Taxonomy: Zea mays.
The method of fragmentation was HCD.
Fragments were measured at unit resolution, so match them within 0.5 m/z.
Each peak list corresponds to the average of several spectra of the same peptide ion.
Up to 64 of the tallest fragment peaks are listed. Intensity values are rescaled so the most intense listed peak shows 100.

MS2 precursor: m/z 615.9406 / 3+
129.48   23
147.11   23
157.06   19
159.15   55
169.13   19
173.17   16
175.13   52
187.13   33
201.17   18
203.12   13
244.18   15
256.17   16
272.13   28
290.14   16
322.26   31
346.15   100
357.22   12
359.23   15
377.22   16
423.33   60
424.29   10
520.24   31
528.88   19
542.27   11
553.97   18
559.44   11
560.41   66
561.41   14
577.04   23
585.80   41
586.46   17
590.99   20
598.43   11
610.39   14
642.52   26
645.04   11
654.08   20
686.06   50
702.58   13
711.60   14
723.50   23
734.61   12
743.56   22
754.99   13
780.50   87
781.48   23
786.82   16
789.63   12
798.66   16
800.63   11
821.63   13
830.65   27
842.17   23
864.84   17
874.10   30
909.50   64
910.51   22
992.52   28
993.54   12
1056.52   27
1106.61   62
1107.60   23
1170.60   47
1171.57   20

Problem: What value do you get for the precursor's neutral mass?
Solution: 1844.800 Da, found by subtracting 1.00728 from the m/z and multiplying the difference by 3.

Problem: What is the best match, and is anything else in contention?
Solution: VSSSDSLNM(ox)EGYHTFR - 0.99

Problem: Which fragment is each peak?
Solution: y1 = 175.13 | y2 = 322.26 | y3 = 423.33 | y4 = 560.41 | y5 = 723.50 | y6 = 780.50 | y7 = 909.50 | y8 = 1056.52 | y8^2+ = 528.88 | y9 = 1170.60 | y9^2+ = 585.80 | y10^2+ = 642.52 | y11^2+ = 686.06 | y12^2+ = 743.56 | y13^2+ = 786.82 | y14^2+ = 830.65 | y15^2+ = 874.10 | b2 = 187.13 | b2-H2O = 169.13 | b3-H2O = 256.17 | a2 = 159.15 | y3 13C = 424.29 | y4 13C = 561.41 | y6 13C = 781.48 | y7 13C = 910.51 | y9 13C = 1171.57

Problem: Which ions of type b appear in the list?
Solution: b2.

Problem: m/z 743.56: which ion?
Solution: For m/z 743.56, the assignment is y12^2+: the last 12 residues (DSLNMEGYHTFR), charge 2+.

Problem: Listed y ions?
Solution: y1, y2, y3, y4, y5, y6, y7, y8, y9, y10, y11, y12, y13, y14 and y15.